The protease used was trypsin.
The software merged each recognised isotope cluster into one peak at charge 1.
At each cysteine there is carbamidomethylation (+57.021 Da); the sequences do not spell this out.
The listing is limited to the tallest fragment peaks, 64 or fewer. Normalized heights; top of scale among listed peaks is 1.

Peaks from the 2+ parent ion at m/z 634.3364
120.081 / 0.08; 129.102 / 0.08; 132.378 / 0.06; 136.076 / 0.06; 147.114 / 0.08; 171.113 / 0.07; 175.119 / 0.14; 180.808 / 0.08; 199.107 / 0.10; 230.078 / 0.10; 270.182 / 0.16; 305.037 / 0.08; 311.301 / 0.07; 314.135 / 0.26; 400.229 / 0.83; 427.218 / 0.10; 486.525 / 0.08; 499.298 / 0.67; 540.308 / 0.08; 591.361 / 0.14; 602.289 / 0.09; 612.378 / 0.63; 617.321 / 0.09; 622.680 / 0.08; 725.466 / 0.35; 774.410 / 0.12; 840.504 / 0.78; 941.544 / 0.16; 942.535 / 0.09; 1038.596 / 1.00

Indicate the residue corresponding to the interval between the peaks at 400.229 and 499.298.
The difference is 99.069, which corresponds to valine (V), residue mass 99.068.

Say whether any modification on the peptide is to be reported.
None to report.

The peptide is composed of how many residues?
A total of 11 residues.

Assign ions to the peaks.
y1: 175.12
y3: 400.23
y4: 499.30
y5: 612.38
y6: 725.47
y7: 840.50
y8: 941.54
y9: 1038.60
b2: 230.08
int PT-CO: 171.11
int PT: 199.11
int PTD: 314.14
int PTDL: 427.22

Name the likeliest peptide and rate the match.
DNPTDLIVPQR
Certainty: very strong

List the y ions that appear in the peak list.
y1, y3, y4, y5, y6, y7, y8 and y9.

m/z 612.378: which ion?
At m/z 612.378 the ion is y5, which denotes the last 5 residues (IVPQR), charge 1+.

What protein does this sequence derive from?
PHD finger protein rhinoceros (LOC113508782, A0A7E5X5F8, Trichoplusia ni), residues 875 to 885.

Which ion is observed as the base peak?
That peak, m/z 1038.596, is y9: the last 9 residues (PTDLIVPQR), charge 1+.